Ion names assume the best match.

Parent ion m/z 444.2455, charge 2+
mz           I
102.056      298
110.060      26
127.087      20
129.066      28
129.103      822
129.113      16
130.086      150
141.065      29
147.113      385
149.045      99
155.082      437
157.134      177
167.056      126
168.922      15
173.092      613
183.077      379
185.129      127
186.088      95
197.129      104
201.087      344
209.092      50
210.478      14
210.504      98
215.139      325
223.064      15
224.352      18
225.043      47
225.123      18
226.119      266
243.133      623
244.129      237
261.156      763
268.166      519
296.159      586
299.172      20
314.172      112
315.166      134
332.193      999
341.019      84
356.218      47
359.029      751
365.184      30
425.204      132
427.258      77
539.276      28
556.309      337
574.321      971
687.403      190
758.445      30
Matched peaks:
102.056  a1
129.103  y1-H2O
130.086  y1-NH3
147.113  y1
157.134  AI-CO internal
173.092  a2
183.077  b2-H2O
185.129  AI internal
186.088  AN internal
201.087  b2
215.139  IE-CO internal
225.123  IE-H2O internal
243.133  IE internal
244.129  y2-NH3
261.156  y2
296.159  b3-H2O
299.172  IAN internal
314.172  b3
315.166  y3-NH3
332.193  y3
356.218  IEI internal
425.204  b4-H2O
427.258  AIEI internal
574.321  y5
687.403  y6
758.445  y7
Plausible peptides:
  EAIEIANK, firm, 99%
Precursor mass error: +0.5 ppm | Bond coverage: 6 of 7 | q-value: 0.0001 | From protein: Malonate-semialdehyde dehydrogenase (iolA, P42412) | Residues: 398-405 | Organism: Bacillus subtilis

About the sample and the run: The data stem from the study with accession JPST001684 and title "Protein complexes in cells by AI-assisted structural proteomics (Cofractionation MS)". Origin (species): Bacillus subtilis subsp. subtilis str. 168. Sample conditions: strain: 168. Protease: trypsin. Data acquired on Q Exactive.